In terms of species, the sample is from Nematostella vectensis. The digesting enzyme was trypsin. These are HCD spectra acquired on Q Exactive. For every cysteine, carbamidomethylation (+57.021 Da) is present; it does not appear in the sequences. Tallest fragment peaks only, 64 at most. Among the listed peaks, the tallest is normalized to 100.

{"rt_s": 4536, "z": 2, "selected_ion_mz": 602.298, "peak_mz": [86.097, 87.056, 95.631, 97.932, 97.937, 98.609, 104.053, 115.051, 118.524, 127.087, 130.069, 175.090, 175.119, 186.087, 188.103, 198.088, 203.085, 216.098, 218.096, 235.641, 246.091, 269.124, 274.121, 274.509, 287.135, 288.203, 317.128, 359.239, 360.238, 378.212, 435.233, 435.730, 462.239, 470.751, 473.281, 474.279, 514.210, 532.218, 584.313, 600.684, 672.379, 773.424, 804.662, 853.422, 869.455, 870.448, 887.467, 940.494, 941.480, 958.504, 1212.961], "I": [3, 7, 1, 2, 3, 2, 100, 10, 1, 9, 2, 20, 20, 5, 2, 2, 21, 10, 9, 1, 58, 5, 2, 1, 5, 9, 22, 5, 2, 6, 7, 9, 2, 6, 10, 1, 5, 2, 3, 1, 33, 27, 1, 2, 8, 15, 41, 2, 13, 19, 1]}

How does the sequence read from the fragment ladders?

The precursor ion (m/z 602.298, charge 2+) has a neutral mass of 1202.581 Da.

y ladder, starting at 19.018 for water plus a proton, read from the C-terminus:
y1 175.119: +156.101 = R
y2 288.203: +113.084 = L/I
y3 359.239: +71.036 = A
y4 473.281: +114.042 = N
y6 672.379: +199.098 = possibly A + Q (order not shown)
y7 773.424: +101.045 = T
y8 887.467: +114.043 = N
y9 958.504: +71.037 = A
Mass difference, last y ion to MH+: 245.08 = possibly M + N (order not shown)

b ladder from the N-terminus, baseline proton = 1.007:
b? 115.051: +114.044 = possibly N, or G + G
b? 246.091: +131.040 = M
b? 317.128: +71.037 = A
b? 532.218: +215.090 = possibly N + T, or Q + S (order not shown)

The steps fix [gap 114.044]MANT[gap 199.098]NALR, where a mass stands for residues that they leave open. Each L may be isoleucine.

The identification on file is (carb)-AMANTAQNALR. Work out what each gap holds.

114.044 = (carb)-A (calculated 114.043)
199.098 = AQ (calculated 199.096)
The whole peptide comes to 1202.583 Da, against 1202.581 measured.

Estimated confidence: 85%
Fragment assignments:
- 86.097: imm(L/I)
- 87.056: a1
- 104.053: imm(M)
- 115.051: b1
- 175.090: internal MA-CO
- 175.119: y1
- 186.087: internal AN
- 188.103: internal NT-CO
- 198.088: internal NT-H2O
- 203.085: internal MA
- 216.098: internal NT
- 218.096: a2
- 246.091: b2
- 269.124: internal ANT-H2O
- 287.135: internal ANT
- 288.203: y2
- 317.128: b3
- 359.239: y3
- 378.212: y7-H2O++
- 435.233: y8-H2O++
- 435.730: y8-NH3++
- 470.751: y9-H2O++
- 473.281: y4
- 514.210: b5-H2O
- 532.218: b5
- 584.313: y5-NH3
- 672.379: y6
- 773.424: y7
- 869.455: y8-H2O
- 870.448: y8-NH3
- 887.467: y8
- 940.494: y9-H2O
- 941.480: y9-NH3
- 958.504: y9